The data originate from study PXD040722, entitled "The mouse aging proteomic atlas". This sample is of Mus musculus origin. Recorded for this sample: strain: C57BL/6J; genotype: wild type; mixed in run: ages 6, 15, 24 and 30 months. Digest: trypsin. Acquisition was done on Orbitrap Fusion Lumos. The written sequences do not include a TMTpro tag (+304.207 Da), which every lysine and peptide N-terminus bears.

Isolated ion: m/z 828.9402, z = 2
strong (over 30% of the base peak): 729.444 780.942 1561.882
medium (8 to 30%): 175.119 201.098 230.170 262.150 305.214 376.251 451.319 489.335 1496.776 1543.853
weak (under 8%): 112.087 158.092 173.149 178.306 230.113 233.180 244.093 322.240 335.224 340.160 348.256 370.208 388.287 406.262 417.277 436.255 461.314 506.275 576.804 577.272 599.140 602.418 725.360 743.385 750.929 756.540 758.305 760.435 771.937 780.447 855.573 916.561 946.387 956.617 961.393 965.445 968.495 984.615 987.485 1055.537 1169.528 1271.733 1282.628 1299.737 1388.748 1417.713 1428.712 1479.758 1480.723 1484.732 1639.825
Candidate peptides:
1) AIFGSQNEMVTR (confidence 0.90)
Calculated monoisotopic mass: 1655.8626 Da
Mass error: +2.0 ppm
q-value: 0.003
Protein match: Calcium-independent phospholipase A2-gamma (Pnpla8, Q8K1N1)
Protein positions: 112-123
Protein's organism: Mus musculus
Precursor neutral mass: 1655.866 Da
Assignments: 112.087 [R-NH3 immonium] | 158.092 [y1-NH3] | 175.119 [y1] | 305.214 [intact tag] | 348.256 [a1] | 376.251 [b1] | 489.335 [b2] | 506.275 [y4]